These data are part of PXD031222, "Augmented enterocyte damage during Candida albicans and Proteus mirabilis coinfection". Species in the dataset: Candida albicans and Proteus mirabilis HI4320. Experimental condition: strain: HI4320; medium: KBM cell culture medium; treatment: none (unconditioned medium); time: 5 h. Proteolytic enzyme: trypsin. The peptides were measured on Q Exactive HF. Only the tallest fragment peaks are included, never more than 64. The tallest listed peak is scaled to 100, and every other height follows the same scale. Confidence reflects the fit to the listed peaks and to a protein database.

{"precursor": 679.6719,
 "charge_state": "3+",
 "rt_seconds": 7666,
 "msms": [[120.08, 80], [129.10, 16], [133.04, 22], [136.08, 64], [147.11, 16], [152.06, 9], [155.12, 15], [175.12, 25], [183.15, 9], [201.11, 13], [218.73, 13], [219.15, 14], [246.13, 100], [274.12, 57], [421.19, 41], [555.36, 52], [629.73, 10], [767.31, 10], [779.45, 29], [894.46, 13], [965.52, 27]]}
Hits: {"C[+57.0215]LFVFGYNAADSHPIVAR": "90%"}
Modified residues: carbamidomethylation on C1 | Calculated monoisotopic mass: 2035.9938 Da | Backbone bonds with an ion: 6 of 17 | Measured neutral mass: 2035.994 Da
Assignments: Imm-F (120.08), a1 (133.04), Imm-Y (136.08), y1 (175.12), a2 (246.13), b2 (274.12), b3 (421.19), y5 (555.36), y7 (779.45), y9 (965.52)